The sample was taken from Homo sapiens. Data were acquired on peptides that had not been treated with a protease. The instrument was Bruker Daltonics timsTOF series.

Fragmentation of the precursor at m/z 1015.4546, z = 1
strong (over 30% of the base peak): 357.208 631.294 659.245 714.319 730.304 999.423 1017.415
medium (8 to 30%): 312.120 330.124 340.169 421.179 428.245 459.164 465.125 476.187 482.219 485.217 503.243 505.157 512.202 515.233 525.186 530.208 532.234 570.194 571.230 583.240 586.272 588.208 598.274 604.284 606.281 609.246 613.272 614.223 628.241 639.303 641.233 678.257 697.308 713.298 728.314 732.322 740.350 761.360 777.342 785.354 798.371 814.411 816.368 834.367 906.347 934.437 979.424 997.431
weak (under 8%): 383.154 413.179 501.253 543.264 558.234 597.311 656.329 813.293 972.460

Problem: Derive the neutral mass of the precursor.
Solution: The expression (m/z − 1.00728) × 1 evaluates to 1014.447 Da.

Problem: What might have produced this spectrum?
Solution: EEAEEAPQL
Certainty: 0.99
Other contenders: nothing close

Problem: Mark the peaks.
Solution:
  330.124 b3
  357.208 y3
  428.245 y4
  459.164 b4
  570.194 b5-H2O
  588.208 b5
  641.233 b6-H2O
  659.245 b6
  997.431 parent-H2O

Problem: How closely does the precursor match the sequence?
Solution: Calculated m/z: 1015.4578; error: -3.2 ppm.